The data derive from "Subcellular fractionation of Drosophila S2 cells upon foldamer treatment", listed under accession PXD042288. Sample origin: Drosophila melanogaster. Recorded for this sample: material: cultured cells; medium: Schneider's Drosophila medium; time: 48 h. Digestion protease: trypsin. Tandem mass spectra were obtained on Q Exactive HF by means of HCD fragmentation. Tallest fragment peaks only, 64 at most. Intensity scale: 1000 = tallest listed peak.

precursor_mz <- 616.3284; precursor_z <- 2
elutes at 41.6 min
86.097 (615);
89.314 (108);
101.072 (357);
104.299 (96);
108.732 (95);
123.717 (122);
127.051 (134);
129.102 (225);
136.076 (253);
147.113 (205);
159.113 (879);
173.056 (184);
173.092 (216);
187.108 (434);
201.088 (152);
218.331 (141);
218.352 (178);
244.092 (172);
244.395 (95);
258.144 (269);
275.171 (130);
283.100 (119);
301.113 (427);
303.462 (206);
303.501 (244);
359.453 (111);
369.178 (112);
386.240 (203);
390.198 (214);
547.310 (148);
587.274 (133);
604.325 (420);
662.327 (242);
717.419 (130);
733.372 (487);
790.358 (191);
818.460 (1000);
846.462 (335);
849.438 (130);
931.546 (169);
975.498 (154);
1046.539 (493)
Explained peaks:
- y1 +K, 147.113
- y2 +Q, 275.171
- y3 +D, 390.198
- y5 +TI, 604.325
- y6 +I, 717.419
- y7 +T, 818.460
- y8 +I, 931.546
- b2 +GD, 173.056
- b3 +Q, 301.113
- y1-H2O, 129.102
- y2-NH3, 258.144
- b3-H2O, 283.100
- immonium L/I, 86.097
- immonium Q, 101.072
Candidate: GDQITITIDQK (99%)
Modified residues: none
Explained intensity: 42%
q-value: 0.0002
Measured neutral mass: 1230.642 Da